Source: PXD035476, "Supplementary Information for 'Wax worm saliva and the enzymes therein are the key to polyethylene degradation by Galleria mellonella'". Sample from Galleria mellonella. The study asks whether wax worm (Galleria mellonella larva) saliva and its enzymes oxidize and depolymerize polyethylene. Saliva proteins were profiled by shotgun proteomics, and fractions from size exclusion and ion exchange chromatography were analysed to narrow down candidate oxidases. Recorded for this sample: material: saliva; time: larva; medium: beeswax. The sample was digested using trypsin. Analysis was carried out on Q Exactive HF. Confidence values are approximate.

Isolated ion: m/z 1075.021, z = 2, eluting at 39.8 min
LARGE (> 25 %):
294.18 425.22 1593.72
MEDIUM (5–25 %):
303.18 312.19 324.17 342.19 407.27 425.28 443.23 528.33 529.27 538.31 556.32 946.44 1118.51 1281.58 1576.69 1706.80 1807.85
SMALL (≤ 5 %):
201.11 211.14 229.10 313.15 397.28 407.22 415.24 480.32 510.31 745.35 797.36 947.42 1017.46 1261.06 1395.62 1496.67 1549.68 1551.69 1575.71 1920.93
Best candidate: MPITIPTNYTASNSEPEQR (confidence 99%)
Monoisotopic mass: 2148.0157 Da
Intensity explained: 91%
Cleavages seen: 12 of 18
Residues whose order the peaks leave open: M1-P2, A11-N13, S14-E15, P16-E17, Q18-R19
Peak assignments: 201.11: a2; 211.14: internal-PI; 229.10: b2; 294.18: internal-PIT-H2O; 303.18: y2; 312.19: internal-PIT; 313.15: internal-PTN; 324.17: b3-H2O; 342.19: b3; 415.24: a4; 425.22: b4-H2O; 425.28: internal-PITI; 443.23: b4; 528.33: a5; 529.27: y4; 538.31: b5-H2O; 556.32: b5; 745.35: y6; 797.36: y14^2+; 1017.46: y9; 1118.51: y10; 1281.58: y11; 1395.62: y12; 1496.67: y13; 1575.71: y14-H2O; 1576.69: y14-NH3; 1593.72: y14; 1706.80: y15; 1807.85: y16; 1920.93: y17